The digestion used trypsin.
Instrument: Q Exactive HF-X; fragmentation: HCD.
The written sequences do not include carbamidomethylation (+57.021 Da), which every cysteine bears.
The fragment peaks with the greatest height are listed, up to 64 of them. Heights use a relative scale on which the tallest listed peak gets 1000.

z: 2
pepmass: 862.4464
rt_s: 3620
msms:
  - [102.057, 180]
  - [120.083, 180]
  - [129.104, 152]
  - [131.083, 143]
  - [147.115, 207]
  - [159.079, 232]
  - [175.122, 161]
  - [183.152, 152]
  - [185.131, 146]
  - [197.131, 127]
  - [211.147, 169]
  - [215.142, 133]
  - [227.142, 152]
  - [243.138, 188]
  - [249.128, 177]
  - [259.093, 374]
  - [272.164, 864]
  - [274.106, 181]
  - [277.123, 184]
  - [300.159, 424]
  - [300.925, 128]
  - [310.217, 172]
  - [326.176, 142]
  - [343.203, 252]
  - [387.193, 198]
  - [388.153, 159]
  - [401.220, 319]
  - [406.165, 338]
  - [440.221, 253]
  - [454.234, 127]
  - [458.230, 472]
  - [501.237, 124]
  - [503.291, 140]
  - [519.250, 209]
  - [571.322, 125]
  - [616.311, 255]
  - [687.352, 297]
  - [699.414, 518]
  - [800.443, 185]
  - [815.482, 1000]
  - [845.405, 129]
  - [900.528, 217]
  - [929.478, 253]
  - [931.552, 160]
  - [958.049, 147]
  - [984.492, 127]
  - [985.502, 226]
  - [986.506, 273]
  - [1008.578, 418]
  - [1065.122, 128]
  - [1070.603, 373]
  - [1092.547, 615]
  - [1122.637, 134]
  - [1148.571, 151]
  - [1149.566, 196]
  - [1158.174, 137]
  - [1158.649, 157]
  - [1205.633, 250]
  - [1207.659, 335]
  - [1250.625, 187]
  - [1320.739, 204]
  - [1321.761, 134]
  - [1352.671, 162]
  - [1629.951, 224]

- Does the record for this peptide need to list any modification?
  Negative.

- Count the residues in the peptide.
  The peptide is 14 residues long.

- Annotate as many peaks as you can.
  y(1)+ +R	175.122
y(3)+ +PE	401.220
y(5)+ +SQ	616.311
y(6)+ +A	687.352
y(7)+ +L	800.443
y(8)+ +E	929.478
y(9)+ +Y	1092.547
y(10)+ +I	1205.633
b(2)+ +EF	277.123
b(3)+ +E	406.165
b(4)+ +L	519.250
b(3)-H2O+	388.153
b(4)-H2O+	501.237
a(1)+	102.057
a(2)+	249.128
internal LAS	272.164
internal FELI	503.291
immonium F	120.083

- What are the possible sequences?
  EFELIYELASQPER
Estimated probability: 0.99

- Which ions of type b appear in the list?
  b2, b3 and b4.

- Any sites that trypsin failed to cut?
  Zero.